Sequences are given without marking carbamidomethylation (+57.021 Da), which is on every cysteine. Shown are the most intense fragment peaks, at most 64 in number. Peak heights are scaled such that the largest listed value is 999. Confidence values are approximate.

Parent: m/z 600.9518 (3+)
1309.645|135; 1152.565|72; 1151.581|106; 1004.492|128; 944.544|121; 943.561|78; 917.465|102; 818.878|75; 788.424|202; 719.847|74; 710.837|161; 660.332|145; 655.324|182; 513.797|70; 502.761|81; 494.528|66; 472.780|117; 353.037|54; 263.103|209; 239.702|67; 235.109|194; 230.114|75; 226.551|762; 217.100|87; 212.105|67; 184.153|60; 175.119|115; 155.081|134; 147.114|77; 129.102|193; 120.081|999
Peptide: FDTQGTFSEKDEQLR
Certainty: very strong
Elemental formula: C77H117N21O29; Calculated mass: 1799.8326 Da; Precursor error: +0.5 ppm; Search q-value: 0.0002; Source protein: Kinesin motor domain-containing protein (FOMPIDRAFT_1021204, S8FYL1)
Peak assignments: y1 at 175.119, y5 at 660.332, y6 at 788.424, y7 at 917.465, y8 at 1004.492, y8^2+ at 502.761, y9 at 1151.581, y11 at 1309.645, y11^2+ at 655.324, b2 at 263.103, y12-NH3^2+ at 710.837, y14-NH3^2+ at 818.878, a2 at 235.109, int TQ-H2O at 212.105, int TQ at 230.114, imm F at 120.081

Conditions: Organism of origin: Fomitopsis pinicola. For digestion, trypsin was used. The spectra were recorded on Orbitrap Exploris 480.